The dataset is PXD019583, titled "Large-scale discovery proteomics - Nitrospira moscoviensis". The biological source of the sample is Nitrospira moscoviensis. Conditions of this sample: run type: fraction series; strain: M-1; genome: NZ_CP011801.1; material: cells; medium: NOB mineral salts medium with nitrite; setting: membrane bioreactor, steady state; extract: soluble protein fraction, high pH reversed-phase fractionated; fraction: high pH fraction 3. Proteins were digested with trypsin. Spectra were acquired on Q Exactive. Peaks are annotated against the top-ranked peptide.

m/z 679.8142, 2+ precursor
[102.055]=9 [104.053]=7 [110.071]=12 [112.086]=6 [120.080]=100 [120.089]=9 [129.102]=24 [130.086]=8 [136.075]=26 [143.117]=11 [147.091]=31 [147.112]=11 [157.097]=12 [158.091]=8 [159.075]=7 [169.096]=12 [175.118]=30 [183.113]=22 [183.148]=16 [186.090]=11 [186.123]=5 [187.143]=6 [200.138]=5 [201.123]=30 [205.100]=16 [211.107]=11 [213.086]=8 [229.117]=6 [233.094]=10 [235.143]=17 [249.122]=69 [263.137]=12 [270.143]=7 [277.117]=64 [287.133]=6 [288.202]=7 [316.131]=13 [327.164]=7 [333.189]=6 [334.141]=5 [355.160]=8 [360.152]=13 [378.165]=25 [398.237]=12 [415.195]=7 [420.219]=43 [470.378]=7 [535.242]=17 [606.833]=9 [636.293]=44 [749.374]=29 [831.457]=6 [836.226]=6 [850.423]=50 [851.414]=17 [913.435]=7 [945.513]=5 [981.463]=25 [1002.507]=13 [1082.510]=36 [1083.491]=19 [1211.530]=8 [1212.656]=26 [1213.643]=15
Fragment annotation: [(175.118, "y(1) +R"), (333.189, "y(3) +TG"), (420.219, "y(4) +S"), (535.242, "y(5) +D"), (636.293, "y(6) +T"), (749.374, "y(7) +L"), (850.423, "y(8) +T"), (981.463, "y(9) +M"), (1082.510, "y(10) +T"), (277.117, "b(2) +FE"), (378.165, "b(3) +T"), (158.091, "y(1)-NH3"), (360.152, "b(3)-H2O"), (249.122, "a(2)"), (159.075, "internal-TG"), (205.100, "internal-TM-CO"), (233.094, "internal-TM"), (316.131, "internal-TMT-H2O"), (334.141, "internal-TMT"), (102.055, "imm E"), (104.053, "imm M"), (112.086, "imm R-NH3"), (120.080, "imm F")]
Candidates, best first: {"FETMTLTDSTGR": "99%"}
PTMs: none
Chemical formula: C56H91N15O22S
Calculated monoisotopic mass: 1357.6184 Da
Explained intensity: 56%
Protein: Uncharacterized protein (NITMOv2_3176, A0A0K2GF38)
Protein's organism: Nitrospira moscoviensis
Observed mass: 1357.614 Da
Order not shown by the fragments: F1-E2, T10-G11